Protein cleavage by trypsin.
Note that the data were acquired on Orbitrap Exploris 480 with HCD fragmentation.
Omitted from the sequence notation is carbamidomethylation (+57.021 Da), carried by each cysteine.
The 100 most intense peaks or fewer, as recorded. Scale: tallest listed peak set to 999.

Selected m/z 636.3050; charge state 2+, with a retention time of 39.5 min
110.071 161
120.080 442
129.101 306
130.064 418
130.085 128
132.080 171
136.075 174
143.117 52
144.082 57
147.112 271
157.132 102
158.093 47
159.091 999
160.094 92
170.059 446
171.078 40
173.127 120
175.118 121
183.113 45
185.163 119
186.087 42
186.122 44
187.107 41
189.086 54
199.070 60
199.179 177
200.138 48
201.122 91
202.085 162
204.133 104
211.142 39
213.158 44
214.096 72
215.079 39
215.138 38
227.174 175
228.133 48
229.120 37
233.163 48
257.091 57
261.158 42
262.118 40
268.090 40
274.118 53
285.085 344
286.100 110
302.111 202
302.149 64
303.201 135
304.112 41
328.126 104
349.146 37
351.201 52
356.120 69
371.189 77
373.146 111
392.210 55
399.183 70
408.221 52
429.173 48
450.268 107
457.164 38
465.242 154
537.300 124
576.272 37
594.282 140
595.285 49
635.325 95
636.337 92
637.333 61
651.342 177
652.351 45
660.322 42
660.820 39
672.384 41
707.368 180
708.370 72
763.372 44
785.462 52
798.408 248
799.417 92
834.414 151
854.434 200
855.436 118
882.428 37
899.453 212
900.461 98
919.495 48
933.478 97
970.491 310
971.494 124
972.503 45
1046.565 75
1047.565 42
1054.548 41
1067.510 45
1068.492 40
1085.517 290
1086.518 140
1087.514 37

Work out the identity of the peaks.
mz,ion
147.112,y1 +K
303.201,y3 +GV
450.268,y4 +F
537.300,y5 +S
651.342,y6 +N
798.408,y7 +F
899.453,y8 +T
970.491,y9 +A
1085.517,y10 +D
302.111,b2 +WD
373.146,b3 +A
129.101,y1-H2O
130.085,y1-NH3
882.428,y8-NH3
1067.510,y10-H2O
1068.492,y10-NH3
274.118,a2
349.146,int. FNS
120.080,Imm-F
159.091,Imm-W
160.094,Imm-W 13C
652.351,y6 13C
799.417,y7 13C
900.461,y8 13C
971.494,y9 13C
972.503,y9 13C2
1086.518,y10 13C
1087.514,y10 13C2

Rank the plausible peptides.
1) WDATFNSFGVK: almost certain, 99%
Likely co-fragmented peptide: ILIVDDVISTGK, 2+, precursor 636.87. Ions: y2 204.133, b2 227.174, y4 392.210, y8 834.414, y9 933.478, y10 1046.565